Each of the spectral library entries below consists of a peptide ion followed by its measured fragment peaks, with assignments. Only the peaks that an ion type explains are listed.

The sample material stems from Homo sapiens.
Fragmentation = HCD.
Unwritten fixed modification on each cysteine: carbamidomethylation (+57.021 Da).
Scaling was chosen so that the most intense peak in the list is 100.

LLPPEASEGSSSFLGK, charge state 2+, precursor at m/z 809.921
120.081, 6.5 <immonium F> | 129.103, 6.0 <y1-H2O+> | 130.086, 2.1 <y1-NH3+> | 143.118, 1.9 <int(LG-CO)> | 147.113, 4.6 <y1+> | 171.113, 3.6 <int(LG)> | 186.124, 1.9 <y2-H2O+> | 199.181, 6.6 <a2+> | 204.135, 8.5 <y2+> | 227.103, 1.3 <int(PE)>
227.176, 4.2 <b2+> | 298.140, 2.0 <int(PEA)> | 317.219, 3.3 <y3+> | 324.156, 2.1 <int(PPE)> | 348.192, 1.1 <int(SFL)> | 395.193, 2.3 <int(PPEA)> | 648.310, 11.4 <y13++> | 687.831, 1.8 <y14-H2O++> | 688.332, 2.0 <y14-H2O++ isotope> | 696.836, 100.0 <y14++>
782.401, 2.6 <y8+> | 998.479, 1.9 <y10+> | 1069.512, 3.9 <y11+> | 1198.556, 1.8 <y12+> | 1295.614, 6.2 <y13+> | 1392.671, 4.5 <y14+>
Reliability: 0.99

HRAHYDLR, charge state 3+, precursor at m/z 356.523
110.072, 73.5 <immonium H> | 112.087, 6.6 <immonium R-NH3> | 136.076, 53.7 <immonium Y> | 147.588, 6.8 <b2++> | 158.093, 5.6 <y1-NH3+> | 175.119, 24.7 <y1+> | 181.109, 3.8 <int(AH-CO)> | 209.103, 2.9 <int(AH)> | 243.122, 3.6 <b4-NH3++> | 251.636, 19.5 <b4++>
271.177, 6.4 <y2-NH3+> | 277.141, 8.0 <b2-NH3+> | 279.098, 3.4 <int(YD)> | 288.203, 100.0 <y2+> | 294.167, 9.6 <b2+> | 333.167, 3.1 <b5++> | 337.210, 5.8 <a3+> | 348.178, 4.9 <b3-NH3+> | 350.846, 8.9 <precursor-NH3+++> | 365.205, 5.4 <b3+>
382.168, 2.8 <b6-NH3++> | 386.204, 2.5 <y3-NH3+> | 390.681, 27.9 <b6++> | 403.230, 23.9 <y3+> | 465.749, 3.8 <y7++> | 474.269, 6.9 <a4+> | 485.237, 3.7 <b4-NH3+> | 502.264, 23.3 <b4+> | 566.294, 23.7 <y4+> | 703.353, 2.6 <y5+>
774.391, 2.8 <y6+>
Reliability: 0.99

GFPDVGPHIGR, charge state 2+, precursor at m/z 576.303
110.072, 25.4 <immonium H> | 120.082, 63.3 <immonium F> | 175.120, 18.2 <y1+> | 177.103, 31.7 <a2+> | 185.093, 19.2 <int(PD-CO)> | 187.088, 4.2 <b2-H2O+> | 207.126, 4.2 <int(PH-CO)> | 213.088, 86.5 <int(PD)> | 223.156, 8.8 <int(HI-CO)> | 232.142, 27.9 <y2+>
235.121, 19.7 <int(PH)> | 251.152, 7.3 <int(HI)> | 290.173, 18.2 <y5++> | 292.141, 8.0 <int(GPH)> | 312.157, 11.6 <int(PDV)> | 318.684, 15.8 <y6++> | 345.226, 32.1 <y3+> | 368.219, 50.1 <y7++> | 369.179, 7.8 <int(PDVG)> | 391.210, 4.2 <int(VGPH)>
405.226, 4.2 <int(GPHI)> | 425.731, 9.1 <y8++> | 474.259, 65.7 <y9++> | 482.286, 11.8 <y4+> | 579.339, 59.8 <y5+> | 603.293, 7.8 <int(PDVGPH)> | 619.333, 4.6 <y6-NH3+> | 636.361, 100.0 <y6+> | 735.430, 84.3 <y7+> | 850.459, 40.2 <y8+>
947.508, 53.1 <y9+> | 1151.606, 9.8 <precursor+>
Reliability: 0.99

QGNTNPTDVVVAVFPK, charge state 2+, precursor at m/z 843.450
120.081, 10.5 <immonium F> | 129.103, 13.3 <y1-H2O+> | 130.087, 7.5 <y1-NH3+> | 147.114, 14.1 <y1+> | 168.078, 15.0 <b2-H2O+> | 169.062, 15.4 <b2-NH3+> | 186.088, 10.9 <b2+> | 198.088, 17.1 <int(NT-H2O)> | 216.100, 11.1 <int(NT)> | 226.157, 19.1 <y2-H2O+>
244.167, 68.4 <y2+> | 282.122, 9.4 <b3-H2O+> | 283.105, 31.9 <b3-NH3+> | 300.131, 9.4 <b3+> | 314.138, 16.5 <int(PTD)> | 369.252, 10.2 <int(VVVA)> | 383.169, 6.8 <b4-H2O+> | 384.153, 21.2 <b4-NH3+> | 391.236, 46.6 <y3+> | 413.202, 14.0 <int(PTDV)>
490.306, 10.5 <y4+> | 497.214, 18.5 <b5-H2O+> | 498.199, 8.2 <b5-NH3+> | 512.273, 19.4 <int(PTDVV)> | 561.342, 22.5 <y5+> | 611.341, 9.9 <int(PTDVVV)> | 660.413, 15.9 <y6+> | 759.482, 21.8 <y7+> | 810.343, 10.8 <b8-H2O+> | 834.445, 15.9 <precursor-H2O++>
858.549, 12.3 <y8+> | 973.579, 12.0 <y9+> | 1008.481, 9.1 <b10-H2O+> | 1009.462, 7.3 <b10-NH3+> | 1074.615, 9.9 <y10+> | 1171.677, 100.0 <y11+> | 1178.580, 8.0 <b12-H2O+> | 1277.655, 5.9 <b13-H2O+> | 1285.728, 9.6 <y12+> | 1424.724, 7.1 <b14-H2O+>
Reliability: 0.99

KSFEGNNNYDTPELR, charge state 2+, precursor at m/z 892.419
120.081, 3.0 <immonium F> | 175.120, 13.1 <y1+> | 198.125, 3.8 <b2-H2O+> | 199.110, 2.1 <b2-NH3+> | 207.114, 8.8 <int(SF-CO)> | 216.134, 1.5 <b2+> | 227.103, 4.0 <int(PE)> | 235.109, 2.4 <int(SF)> | 249.125, 1.6 <int(FE-CO)> | 271.176, 3.1 <y2-NH3+>
277.120, 4.1 <int(FE)> | 288.204, 42.3 <y2+> | 492.251, 2.8 <b4+> | 497.277, 3.9 <y4-NH3+> | 514.301, 29.5 <y4+> | 615.348, 100.0 <y5+> | 730.379, 9.7 <y6+> | 777.346, 2.6 <b7+> | 883.915, 9.0 <precursor-NH3++> | 1007.477, 8.3 <y8+>
1121.530, 9.8 <y9+> | 1152.447, 3.8 <b10-NH3+> | 1169.493, 10.6 <b10+> | 1235.559, 2.8 <y10+> | 1275.578, 2.5 <y11-NH3+> | 1292.588, 18.9 <y11+> | 1655.760, 4.1 <y14+>
Reliability: 0.99